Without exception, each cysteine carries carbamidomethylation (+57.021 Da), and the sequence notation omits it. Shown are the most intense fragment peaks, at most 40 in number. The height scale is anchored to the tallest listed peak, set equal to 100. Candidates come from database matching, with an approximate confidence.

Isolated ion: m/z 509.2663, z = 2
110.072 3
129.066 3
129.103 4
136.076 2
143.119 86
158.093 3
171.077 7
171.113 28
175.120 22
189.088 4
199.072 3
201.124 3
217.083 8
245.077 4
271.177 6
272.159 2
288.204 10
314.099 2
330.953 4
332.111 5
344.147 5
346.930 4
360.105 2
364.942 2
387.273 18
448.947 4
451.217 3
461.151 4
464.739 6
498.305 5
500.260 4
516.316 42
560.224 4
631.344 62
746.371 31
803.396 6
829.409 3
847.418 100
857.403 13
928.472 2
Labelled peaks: 847.42 -> y7 | 143.12 -> a2 | 631.34 -> y5 | 516.32 -> y4 | 746.37 -> y6 | 171.11 -> b2 | 175.12 -> y1 | 387.27 -> y3 | 288.20 -> y2 | 217.08 -> internal TD | 464.74 -> y8-H2O^2 | 271.18 -> y2-NH3 | 498.31 -> y4-H2O | 332.11 -> internal TDD | 344.15 -> internal DEV | 189.09 -> internal TD-CO | 500.26 -> precursor-H2O^2 | 245.08 -> internal DE | 461.15 -> internal TDDE | 829.41 -> y7-H2O | 201.12 -> internal VT | 199.07 -> internal TD-H2O | 158.09 -> y1-NH3 | 314.10 -> internal TDD-H2O | 360.11 -> internal DDE | 272.16 -> b3 | 928.47 -> y8-H2O
Candidate sequences:
1. AVTDDEVIR | 99%
Modifications: none; Error: +4.1 ppm; Matched intensity: 89%; Bond coverage: 7 of 8

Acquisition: This one is from Homo sapiens. Fragmentation mode: HCD.